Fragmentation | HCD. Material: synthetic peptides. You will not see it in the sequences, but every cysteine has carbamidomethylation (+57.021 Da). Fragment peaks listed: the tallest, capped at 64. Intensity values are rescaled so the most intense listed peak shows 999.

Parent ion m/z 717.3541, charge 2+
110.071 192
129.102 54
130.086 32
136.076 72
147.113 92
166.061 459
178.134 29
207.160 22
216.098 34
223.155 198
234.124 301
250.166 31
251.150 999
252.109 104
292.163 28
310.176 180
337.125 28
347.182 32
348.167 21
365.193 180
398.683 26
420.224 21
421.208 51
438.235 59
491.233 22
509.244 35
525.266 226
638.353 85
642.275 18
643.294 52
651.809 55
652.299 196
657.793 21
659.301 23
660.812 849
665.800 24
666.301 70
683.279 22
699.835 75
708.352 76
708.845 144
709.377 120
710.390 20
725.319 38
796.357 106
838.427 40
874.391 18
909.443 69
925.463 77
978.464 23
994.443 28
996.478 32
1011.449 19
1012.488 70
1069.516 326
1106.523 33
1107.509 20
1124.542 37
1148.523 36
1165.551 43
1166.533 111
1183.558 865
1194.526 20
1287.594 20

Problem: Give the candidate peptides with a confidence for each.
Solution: IHNGSSEALSQYK (confidence 0.99)

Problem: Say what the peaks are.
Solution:
147.113	y1
310.176	y2
438.235	y3
525.266	y4
638.353	y5
838.427	y7
925.463	y8
1012.488	y9
1069.516	y10
1183.558	y11
660.812	y12++
251.150	b2
365.193	b3
509.244	b5
725.319	b7
796.357	b8
398.683	b8++
909.443	b9
996.478	b10
1124.542	b11
1287.594	b12
129.102	y1-H2O
130.086	y1-NH3
292.163	y2-H2O
420.224	y3-H2O
421.208	y3-NH3
1165.551	y11-H2O
1166.533	y11-NH3
651.809	y12-H2O++
652.299	y12-NH3++
347.182	b3-H2O
348.167	b3-NH3
491.233	b5-H2O
978.464	b10-H2O
1106.523	b11-H2O
1107.509	b11-NH3
223.155	a2
708.352	prec-H2O++
708.845	prec-NH3++
216.098	int SQ
252.109	int HN
110.071	immonium H
136.076	immonium Y